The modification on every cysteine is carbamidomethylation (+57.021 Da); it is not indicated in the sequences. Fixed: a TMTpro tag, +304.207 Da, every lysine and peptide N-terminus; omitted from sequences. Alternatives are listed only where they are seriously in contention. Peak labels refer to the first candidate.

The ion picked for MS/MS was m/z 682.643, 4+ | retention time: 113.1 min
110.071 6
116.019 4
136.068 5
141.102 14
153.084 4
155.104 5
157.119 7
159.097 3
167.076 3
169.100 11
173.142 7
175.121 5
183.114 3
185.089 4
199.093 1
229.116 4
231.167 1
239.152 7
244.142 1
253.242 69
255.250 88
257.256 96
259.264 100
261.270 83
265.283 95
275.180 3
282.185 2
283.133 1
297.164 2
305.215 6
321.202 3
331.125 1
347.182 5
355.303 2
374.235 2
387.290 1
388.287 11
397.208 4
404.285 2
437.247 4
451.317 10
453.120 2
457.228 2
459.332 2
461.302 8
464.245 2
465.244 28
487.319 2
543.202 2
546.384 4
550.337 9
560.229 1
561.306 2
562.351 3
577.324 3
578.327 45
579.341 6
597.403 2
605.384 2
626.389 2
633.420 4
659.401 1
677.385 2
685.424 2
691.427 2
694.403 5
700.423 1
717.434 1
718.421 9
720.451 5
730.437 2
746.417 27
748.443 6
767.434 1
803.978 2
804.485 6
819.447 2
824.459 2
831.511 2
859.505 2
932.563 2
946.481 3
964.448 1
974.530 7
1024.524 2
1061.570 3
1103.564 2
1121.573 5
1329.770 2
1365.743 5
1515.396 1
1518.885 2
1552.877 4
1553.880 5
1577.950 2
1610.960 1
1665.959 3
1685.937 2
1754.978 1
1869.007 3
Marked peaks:
y(1)+ +K: 451.317
y(3)+ +DQ: 694.403
y(6)+ +SNE: 1024.524
y(7)+ +P: 1121.573
y(8)+ +K: 1553.880
y(11)+ +DSL: 1869.007
b(1)+ +C: 465.244
b(2)+ +I: 578.327
b(4)+ +PA: 746.417
b(5)+ +L: 859.505
b(6)+ +D: 974.530
b(7)+ +S: 1061.570
b(9)++ +LK: 803.978
y(2)-NH3+: 562.351
y(3)-NH3+: 677.385
y(7)-H2O+: 1103.564
a(1)+: 437.247
a(2)+: 550.337
a(4)+: 718.421
a(5)+: 831.511
tag ion: 305.215
Best hit: CIPALDSLKPSNEDQK
Confidence in the match: 0.90
Next best: none in contention
Chemical formula: C100[13C]21H202N24[15N]6O37S; Calculated mass: 2726.5095 Da; Matched intensity: 19%; Neutral mass: 2726.543 Da

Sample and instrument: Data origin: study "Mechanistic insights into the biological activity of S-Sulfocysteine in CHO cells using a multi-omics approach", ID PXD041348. Organism(s): Cricetulus griseus. The sample: run type: fraction series; strain: CHO-K1 GS; material: cells; extract: tryptic peptides, high pH reversed-phase fraction; fraction: fraction 3. Peptides were produced with trypsin as the protease. What were the spectra measured on? timsTOF Pro.